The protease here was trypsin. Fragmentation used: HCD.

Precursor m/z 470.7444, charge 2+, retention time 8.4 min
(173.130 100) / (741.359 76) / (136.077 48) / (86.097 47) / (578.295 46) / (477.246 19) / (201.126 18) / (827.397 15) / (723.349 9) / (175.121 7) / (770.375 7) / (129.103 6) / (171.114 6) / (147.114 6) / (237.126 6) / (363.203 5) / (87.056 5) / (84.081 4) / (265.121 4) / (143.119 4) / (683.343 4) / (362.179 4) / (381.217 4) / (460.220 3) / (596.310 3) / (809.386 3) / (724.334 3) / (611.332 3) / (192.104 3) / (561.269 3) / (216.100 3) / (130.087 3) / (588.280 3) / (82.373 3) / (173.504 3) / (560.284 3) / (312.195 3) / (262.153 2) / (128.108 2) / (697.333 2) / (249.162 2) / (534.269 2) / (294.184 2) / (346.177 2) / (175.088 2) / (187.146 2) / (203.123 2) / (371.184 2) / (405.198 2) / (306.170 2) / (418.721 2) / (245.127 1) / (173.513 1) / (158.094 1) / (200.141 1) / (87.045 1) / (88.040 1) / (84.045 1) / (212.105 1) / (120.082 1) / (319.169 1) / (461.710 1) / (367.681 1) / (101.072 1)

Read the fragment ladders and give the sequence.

Precursor at m/z 470.7444 and 2+, hence neutral mass 939.474 Da.

Reading the y ions from the C-terminus, with water plus a proton (19.018) as the start:
y1 147.114: +128.096 = K
y2 294.184: +147.070 = F
y3 381.217: +87.033 = S
y5 596.310: +215.093 = a gap (could be N + T, or Q + S, in either order)
y6 683.343: +87.033 = S
y7 770.375: +87.032 = S
y8 827.397: +57.022 = G
Remaining mass between the last y ion and MH+: 113.08 = L/I

That gives LGSS(215.093 Da)SFK; these steps do not settle the rest. I and L are not distinguished.

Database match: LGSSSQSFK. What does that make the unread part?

SQ accounts for the 215.093 gap (calc. 215.091).
Its calculated mass is 939.466 Da, and the precursor gives 939.474.

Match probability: 99%
Ions assigned: imm. Q-NH3 at 84.05, imm. K-NH3 at 84.08, imm. L/I at 86.10, imm. Q at 101.07, imm. F at 120.08, y1-H2O at 129.10, y1-NH3 at 130.09, a2 at 143.12, y1 at 147.11, b2 at 171.11, y2 at 294.18, y3-H2O at 363.20, y3 at 381.22, y8-H2O²⁺ at 405.20, y5-H2O at 578.30, y5 at 596.31, y6 at 683.34, y7 at 770.38, y8-H2O at 809.39, y8 at 827.40